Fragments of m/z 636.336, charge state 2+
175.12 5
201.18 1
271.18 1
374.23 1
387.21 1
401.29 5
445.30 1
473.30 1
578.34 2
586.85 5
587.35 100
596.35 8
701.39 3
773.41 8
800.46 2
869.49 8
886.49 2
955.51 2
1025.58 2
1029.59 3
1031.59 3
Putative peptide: [iTRAQ8plex]-S[Phospho]VANDLLR (high)
PTMs: an iTRAQ 8-plex tag on the N-terminus and phosphorylation on S1
Theoretical neutral mass: 1270.6589 Da
Matched intensity: 78%
Backbone bonds with an ion: 4 of 7
Order not fixed by the main ion series: A3-D5
Peak annotations:
175.12 5 y1
201.18 1 none
271.18 1 y2-NH3
374.23 1 none
387.21 1 none
401.29 5 y3
445.30 1 none
473.30 1 b2-H3PO4
578.34 2 none
586.85 5 none
587.35 100 prec-H3PO4++
596.35 8 none
701.39 3 y6
773.41 8 b5-H3PO4
800.46 2 y7
869.49 8 none
886.49 2 b6-H3PO4
955.51 2 none
1025.58 2 none
1029.59 3 none
1031.59 3 none

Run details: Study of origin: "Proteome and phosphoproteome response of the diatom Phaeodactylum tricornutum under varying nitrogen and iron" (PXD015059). Sample origin: Phaeodactylum tricornutum. Experimental condition: material: cells; fraction: fraction 2. The instrument in this experiment was LTQ Orbitrap Velos.